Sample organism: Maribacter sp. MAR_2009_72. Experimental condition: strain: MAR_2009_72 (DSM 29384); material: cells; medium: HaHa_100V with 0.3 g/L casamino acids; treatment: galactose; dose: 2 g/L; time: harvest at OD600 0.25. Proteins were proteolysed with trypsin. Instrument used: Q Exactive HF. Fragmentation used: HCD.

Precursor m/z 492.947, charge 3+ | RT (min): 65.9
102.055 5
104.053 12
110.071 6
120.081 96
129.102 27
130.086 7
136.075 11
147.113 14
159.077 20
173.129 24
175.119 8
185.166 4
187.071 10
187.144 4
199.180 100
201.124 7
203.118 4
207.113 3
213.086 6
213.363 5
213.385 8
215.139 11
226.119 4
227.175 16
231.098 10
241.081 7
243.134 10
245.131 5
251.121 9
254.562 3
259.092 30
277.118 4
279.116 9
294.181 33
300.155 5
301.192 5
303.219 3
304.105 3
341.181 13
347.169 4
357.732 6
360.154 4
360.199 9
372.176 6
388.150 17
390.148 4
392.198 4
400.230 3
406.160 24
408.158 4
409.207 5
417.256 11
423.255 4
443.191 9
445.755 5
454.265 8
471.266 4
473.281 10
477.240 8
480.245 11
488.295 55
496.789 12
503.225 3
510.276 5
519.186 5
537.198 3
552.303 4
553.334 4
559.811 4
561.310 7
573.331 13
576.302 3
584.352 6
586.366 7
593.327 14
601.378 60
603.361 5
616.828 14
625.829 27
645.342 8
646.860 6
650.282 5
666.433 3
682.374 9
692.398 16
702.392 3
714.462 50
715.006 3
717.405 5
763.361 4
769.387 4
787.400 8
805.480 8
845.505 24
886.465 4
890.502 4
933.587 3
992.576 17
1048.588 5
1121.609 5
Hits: {"LIEEFMLLANRK": "very high, 99%"}
Modified residues: none
Theoretical neutral mass: 1475.8170 Da
Explained intensity: 66%
Stretches of unproven order: none
Peak annotations: Imm-E = 102.055, Imm-M = 104.053, Imm-F = 120.081, y1-H2O = 129.102, y1-NH3 = 130.086, y1 = 147.113, a2 = 199.180, internal-IE-CO = 215.139, b2 = 227.175, internal-EE-CO = 231.098, internal-EE-H2O = 241.081, internal-IE = 243.134, internal-ML = 245.131, internal-FM-CO = 251.121, internal-EE = 259.092, internal-EF = 277.118, internal-FM = 279.116, y5^2 = 301.192, y2 = 303.219, y6^2 = 357.732, internal-IEE = 372.176, internal-EEF-H2O = 388.150, internal-EFM-H2O = 390.148, internal-FML = 392.198, y3-NH3 = 400.230, internal-EEF = 406.160, internal-EFM = 408.158, y3 = 417.256, y7^2 = 423.255, y4-NH3 = 471.266, y4 = 488.295, y8^2 = 496.789, internal-EEFM = 537.198, y9-H2O^2 = 552.303, y9^2 = 561.310, y5-NH3 = 584.352, y5 = 601.378, y10-H2O^2 = 616.828, y10^2 = 625.829, y11^2 = 682.374, y6 = 714.462, b6 = 763.361, y7 = 845.505, y8 = 992.576, y9 = 1121.609
Probable second peptide in the scan: DAFPDKLVLADFK, 3+, precursor 493.60. Ions: b2 = 187.071, y2 = 294.181, y3 = 409.207, y4 = 480.245, y5 = 593.327, y6 = 692.398, b7 = 787.400, y7 = 805.480, b8 = 886.465